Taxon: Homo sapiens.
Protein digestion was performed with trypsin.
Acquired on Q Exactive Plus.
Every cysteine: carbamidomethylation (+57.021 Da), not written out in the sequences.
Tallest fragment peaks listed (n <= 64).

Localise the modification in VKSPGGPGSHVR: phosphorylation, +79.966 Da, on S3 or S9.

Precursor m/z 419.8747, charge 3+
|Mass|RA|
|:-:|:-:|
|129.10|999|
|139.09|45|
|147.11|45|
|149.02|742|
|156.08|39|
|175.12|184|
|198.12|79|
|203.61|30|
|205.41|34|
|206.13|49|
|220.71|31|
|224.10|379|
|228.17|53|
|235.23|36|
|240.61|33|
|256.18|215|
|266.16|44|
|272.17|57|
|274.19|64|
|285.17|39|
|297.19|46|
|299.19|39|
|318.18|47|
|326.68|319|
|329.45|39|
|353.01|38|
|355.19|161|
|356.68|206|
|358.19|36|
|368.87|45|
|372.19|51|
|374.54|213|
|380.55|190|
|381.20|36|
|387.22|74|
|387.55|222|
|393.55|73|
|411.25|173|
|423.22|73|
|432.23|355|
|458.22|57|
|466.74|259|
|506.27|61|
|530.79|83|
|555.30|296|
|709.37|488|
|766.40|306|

Looking at y6++ at 326.68, y9++ at 432.23 and y7 at 709.37, the match is with S3, not with S9. Site assignment: S3 (VKS[Phospho]PGGPGSHVR).

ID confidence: 99%
Identified fragments: 175.12 = y1 | 206.13 = y3++ | 228.17 = b2 | 256.18 = y2-H2O | 274.19 = y2 | 297.19 = b3-H3PO4 | 326.68 = y6++ | 355.19 = y7++ | 387.22 = prec-H3PO4+++ | 411.25 = y3 | 423.22 = y9-H2O++ | 432.23 = y9++ | 466.74 = y10-H3PO4++ | 530.79 = y11-H3PO4++ | 555.30 = y5 | 709.37 = y7 | 766.40 = y8